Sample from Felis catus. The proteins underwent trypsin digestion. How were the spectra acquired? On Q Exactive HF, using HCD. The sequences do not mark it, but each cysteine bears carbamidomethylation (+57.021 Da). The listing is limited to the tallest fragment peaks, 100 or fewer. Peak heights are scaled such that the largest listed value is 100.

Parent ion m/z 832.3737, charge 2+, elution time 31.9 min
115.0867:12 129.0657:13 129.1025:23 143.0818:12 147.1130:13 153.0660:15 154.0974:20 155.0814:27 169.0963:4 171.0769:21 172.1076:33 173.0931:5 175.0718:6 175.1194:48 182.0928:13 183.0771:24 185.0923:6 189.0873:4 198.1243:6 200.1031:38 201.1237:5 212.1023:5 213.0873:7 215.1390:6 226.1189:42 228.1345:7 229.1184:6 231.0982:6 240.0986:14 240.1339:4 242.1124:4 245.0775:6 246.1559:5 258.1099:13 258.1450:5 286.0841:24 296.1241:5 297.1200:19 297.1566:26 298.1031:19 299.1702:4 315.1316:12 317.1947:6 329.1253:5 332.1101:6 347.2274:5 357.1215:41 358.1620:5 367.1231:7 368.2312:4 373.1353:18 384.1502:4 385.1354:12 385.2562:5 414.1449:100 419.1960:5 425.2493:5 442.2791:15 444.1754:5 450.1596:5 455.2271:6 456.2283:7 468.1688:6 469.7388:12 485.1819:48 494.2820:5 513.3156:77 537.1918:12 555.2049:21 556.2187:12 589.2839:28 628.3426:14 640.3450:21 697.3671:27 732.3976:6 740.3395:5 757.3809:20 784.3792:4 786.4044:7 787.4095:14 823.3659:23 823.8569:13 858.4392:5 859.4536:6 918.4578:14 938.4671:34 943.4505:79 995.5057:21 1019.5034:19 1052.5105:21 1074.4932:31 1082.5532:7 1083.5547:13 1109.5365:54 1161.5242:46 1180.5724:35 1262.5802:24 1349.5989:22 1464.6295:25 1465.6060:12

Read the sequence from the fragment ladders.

The 2+ precursor at m/z 832.3737 corresponds to a neutral mass of 1662.733 Da.

y series, C-terminal residue first, counted from water plus a proton (19.018):
y1 175.1194: +156.1016 = R
y3 385.2562: +210.1368 = tentatively L/I + P, order unknown
y4 442.2791: +57.0229 = G
y5 513.3156: +71.0365 = A
y6 628.3426: +115.0270 = D
y7 757.3809: +129.0383 = E
y ion 943.4505: +186.0696 = tentatively W, or A + D, or E + G, order unknown
y ion 1074.4932: +131.0427 = M
y ion 1161.5242: +87.0310 = S
y ion 1262.5802: +101.0560 = T
y ion 1349.5989: +87.0187 = S
y ion 1464.6295: +115.0306 = D
Last y ion to whole peptide (MH+): 199.11 = tentatively A + Q, order unknown

b ions read from the N-terminal end; the starting point is a proton (1.007):
b2 200.1031: +199.0958 = tentatively A + Q, order unknown
b3 315.1316: +115.0285 = D

The steps fix <gap 199.0958>DSTSM<gap 186.0696>EDAG<gap 210.1368>R, where a mass stands for residues that they leave open.

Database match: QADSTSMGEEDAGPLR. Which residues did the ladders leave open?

The gap of 199.0958 is QA, calculated 199.096.
The gap of 186.0696 is GE, calculated 186.064.
The gap of 210.1368 is PL, calculated 210.137.
Peptide mass: 1662.716 Da (calculated).

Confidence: confident, 99%
Fragment annotation:
y9 943.4505
y5 513.3156
y1 175.1194
y11 1161.5242
int AGP 226.1189
b2 200.1031
a2 172.1076
y10 1074.4932
y14 1464.6295
b2-NH3 183.0771
y12 1262.5802
p-H2O(2+) 823.3659
y13 1349.5989
y7 757.3809
b3-H2O 297.1200
b3-NH3 298.1031
int EDAG 373.1353
y4 442.2791
y6 628.3426
p-NH3(2+) 823.8569
b2-H2O 182.0928
b4-NH3 385.1354
b3 315.1316
y4-NH3 425.2493
y3 385.2562
b4-H2O 384.1502
y3-NH3 368.2312